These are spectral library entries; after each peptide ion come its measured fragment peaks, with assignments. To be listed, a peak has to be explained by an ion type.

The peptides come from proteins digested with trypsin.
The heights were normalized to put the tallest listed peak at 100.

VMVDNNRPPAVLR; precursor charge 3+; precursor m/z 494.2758
175.116 75 y1
203.119 94 a2
231.115 25 b2
268.172 38 internal PAV
288.210 19 y2
518.809 63 y9^2
538.338 19 y5-NH3
555.367 44 y5
576.334 25 y10^2
625.854 87 y11^2
652.422 100 y6
791.503 25 y7-NH3
1134.624 19 y10-NH3
Est. probability: 0.99

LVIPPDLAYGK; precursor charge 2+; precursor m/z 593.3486
86.093 67 imm L/I
185.161 100 a2
204.130 38 y2
213.155 71 b2
326.177 33 internal PDL
367.194 38 y3
423.223 33 internal IPPD
430.734 24 y8^2
438.240 24 y4
494.259 34 internal PPDLA
551.317 38 y5
666.351 10 y6
763.421 40 y7
843.458 10 y8-NH3
860.456 82 y8
Est. probability: 0.99